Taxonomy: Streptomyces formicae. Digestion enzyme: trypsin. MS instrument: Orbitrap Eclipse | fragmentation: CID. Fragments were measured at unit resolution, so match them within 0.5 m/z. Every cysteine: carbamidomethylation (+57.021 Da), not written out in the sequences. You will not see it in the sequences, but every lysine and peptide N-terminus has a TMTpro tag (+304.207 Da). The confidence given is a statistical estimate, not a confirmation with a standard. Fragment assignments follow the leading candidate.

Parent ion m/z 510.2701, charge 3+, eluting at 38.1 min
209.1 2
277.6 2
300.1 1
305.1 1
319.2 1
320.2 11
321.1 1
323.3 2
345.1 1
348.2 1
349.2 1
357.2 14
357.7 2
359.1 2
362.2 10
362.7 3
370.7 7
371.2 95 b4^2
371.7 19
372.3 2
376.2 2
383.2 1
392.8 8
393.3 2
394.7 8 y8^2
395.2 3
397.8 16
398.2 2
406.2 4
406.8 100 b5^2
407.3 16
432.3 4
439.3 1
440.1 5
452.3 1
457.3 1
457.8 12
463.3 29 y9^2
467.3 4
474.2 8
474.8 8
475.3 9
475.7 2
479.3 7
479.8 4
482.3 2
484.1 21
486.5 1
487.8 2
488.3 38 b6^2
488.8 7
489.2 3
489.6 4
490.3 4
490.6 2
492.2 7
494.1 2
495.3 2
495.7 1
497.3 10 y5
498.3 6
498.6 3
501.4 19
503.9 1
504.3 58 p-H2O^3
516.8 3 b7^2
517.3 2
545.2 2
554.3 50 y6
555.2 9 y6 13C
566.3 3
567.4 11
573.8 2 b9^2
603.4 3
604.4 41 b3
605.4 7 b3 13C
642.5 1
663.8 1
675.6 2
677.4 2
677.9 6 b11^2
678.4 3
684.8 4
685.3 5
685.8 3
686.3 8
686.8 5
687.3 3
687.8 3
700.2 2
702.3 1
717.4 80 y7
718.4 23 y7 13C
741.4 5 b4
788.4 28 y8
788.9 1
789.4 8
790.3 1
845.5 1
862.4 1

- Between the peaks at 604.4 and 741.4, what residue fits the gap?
  The gap is 137.0, which matches histidine (H), residue mass 137.1.

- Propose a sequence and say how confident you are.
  {"ALDHAYGGGHAR": 0.99}

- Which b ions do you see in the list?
  b3, b4, b5, b6, b7, b9 and b11.